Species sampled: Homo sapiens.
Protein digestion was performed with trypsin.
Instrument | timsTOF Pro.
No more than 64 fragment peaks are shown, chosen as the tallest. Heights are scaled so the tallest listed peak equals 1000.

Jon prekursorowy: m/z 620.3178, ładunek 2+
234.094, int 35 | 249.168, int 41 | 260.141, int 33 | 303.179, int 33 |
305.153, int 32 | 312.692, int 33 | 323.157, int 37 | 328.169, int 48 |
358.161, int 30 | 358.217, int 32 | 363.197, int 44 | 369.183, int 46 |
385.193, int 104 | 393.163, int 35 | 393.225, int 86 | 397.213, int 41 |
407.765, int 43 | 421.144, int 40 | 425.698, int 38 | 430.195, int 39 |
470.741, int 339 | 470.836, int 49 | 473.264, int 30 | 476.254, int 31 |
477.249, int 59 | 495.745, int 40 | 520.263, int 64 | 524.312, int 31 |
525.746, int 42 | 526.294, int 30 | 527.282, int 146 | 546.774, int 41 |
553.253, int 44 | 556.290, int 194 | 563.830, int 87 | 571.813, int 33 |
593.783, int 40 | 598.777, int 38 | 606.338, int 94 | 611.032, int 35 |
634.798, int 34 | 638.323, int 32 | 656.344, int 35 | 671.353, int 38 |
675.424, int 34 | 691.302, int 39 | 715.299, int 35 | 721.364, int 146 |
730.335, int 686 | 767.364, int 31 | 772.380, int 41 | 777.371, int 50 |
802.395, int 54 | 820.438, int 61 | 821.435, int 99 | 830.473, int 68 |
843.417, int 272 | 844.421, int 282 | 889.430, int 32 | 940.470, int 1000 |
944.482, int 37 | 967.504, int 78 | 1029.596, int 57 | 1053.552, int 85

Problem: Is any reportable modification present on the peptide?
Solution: Yes, it is modified: propionamide on C6.

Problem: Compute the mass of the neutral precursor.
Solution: (m/z − 1.00728) × 2 = 1238.621 Da.

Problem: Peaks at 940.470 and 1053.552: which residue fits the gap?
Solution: They sit 113.082 apart, and that matches leucine or isoleucine (L/I) (residue mass 113.084).

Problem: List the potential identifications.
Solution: GELPLC(pam)YFAR
Assignment confidence: 99%

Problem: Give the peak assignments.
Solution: 385.19: internal PLC(pam); 393.23: y3; 397.21: b4; 470.74: y7²⁺; 527.28: y8²⁺; 556.29: y4; 730.34: y5; 843.42: y6; 844.42: y6 M+1; 940.47: y7; 1053.55: y8

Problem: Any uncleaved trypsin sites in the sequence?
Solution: No, none.

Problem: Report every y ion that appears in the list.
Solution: y3, y4, y5, y6, y7 and y8.

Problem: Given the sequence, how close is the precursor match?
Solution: The calculated m/z is 620.3132, so the error is +7.5 ppm.

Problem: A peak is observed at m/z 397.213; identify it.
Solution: The peak at m/z 397.213 comes from b4, that is, the first 4 residues (GELP), charge 1+.